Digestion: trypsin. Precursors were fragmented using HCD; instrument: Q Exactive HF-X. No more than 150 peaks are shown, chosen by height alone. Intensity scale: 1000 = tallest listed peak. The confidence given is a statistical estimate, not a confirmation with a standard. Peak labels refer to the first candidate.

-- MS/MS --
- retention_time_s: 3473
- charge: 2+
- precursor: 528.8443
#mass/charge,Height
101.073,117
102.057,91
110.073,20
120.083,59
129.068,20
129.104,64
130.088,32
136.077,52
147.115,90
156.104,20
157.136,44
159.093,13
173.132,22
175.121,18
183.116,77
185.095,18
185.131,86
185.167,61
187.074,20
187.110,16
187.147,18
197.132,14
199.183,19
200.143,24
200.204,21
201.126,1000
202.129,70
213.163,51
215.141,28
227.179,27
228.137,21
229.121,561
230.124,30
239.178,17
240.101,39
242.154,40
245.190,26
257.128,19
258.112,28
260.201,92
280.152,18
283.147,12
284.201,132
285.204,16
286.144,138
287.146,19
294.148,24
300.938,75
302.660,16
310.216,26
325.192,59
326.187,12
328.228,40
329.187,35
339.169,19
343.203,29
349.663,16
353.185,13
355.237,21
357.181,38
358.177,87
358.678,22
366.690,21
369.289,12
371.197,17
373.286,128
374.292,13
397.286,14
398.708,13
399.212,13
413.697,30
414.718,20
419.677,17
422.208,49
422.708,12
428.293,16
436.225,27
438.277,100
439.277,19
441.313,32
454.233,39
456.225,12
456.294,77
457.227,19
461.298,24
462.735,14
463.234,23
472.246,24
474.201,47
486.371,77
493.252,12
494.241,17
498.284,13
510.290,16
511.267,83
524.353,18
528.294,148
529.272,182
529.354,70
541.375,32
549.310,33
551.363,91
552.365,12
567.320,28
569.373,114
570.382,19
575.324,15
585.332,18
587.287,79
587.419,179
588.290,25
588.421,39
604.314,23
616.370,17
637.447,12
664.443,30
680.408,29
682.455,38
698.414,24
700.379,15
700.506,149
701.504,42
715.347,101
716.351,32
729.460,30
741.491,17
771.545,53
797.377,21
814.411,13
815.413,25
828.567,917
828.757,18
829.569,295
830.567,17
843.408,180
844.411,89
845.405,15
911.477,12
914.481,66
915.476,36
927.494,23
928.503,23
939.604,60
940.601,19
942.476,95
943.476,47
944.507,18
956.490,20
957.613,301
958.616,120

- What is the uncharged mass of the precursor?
  Neutral mass = 2 × (m/z − 1.00728) = 1055.674 Da.

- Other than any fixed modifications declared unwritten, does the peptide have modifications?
  Modifications to report: none.

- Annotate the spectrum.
  y1 147.115
y2 260.201
y3 373.286
y4 486.371
y5 587.419
y6 700.506
y7 771.545
y8 828.567
y9 957.613
b2 229.121
b3 286.144
b4 357.181
y1-H2O 129.104
y1-NH3 130.088
y9-H2O 939.604
b4-H2O 339.169
a2 201.126
a4 329.187
internal GA-CO 101.073
internal GA 129.068
internal AL-CO 157.136
internal AL 185.131
internal EG 187.074
internal LT-CO 187.147
internal LT-H2O 197.132
internal LL-CO 199.183
internal LT 215.141
internal LL 227.179
internal EGA-H2O 240.101
internal GAL 242.154
internal EGA 258.112
internal LTL-H2O 310.216
internal LTL 328.228
internal GALT 343.203
internal EGAL 371.197
internal LTLL 441.313
immonium E 102.057
a2 isotope 202.129
b2 isotope 230.124
b3 isotope 287.146
y3 isotope 374.292
y5 isotope 588.421
y6 isotope 701.504
y8 isotope 829.569
y8 2nd isotope 830.567
y9-H2O isotope 940.601
y9 isotope 958.616

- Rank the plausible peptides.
  1) VEGALTLLLK [near certain, 99%]

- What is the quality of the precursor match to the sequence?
  Against the calculated m/z of 528.8368, the error is +14.2 ppm.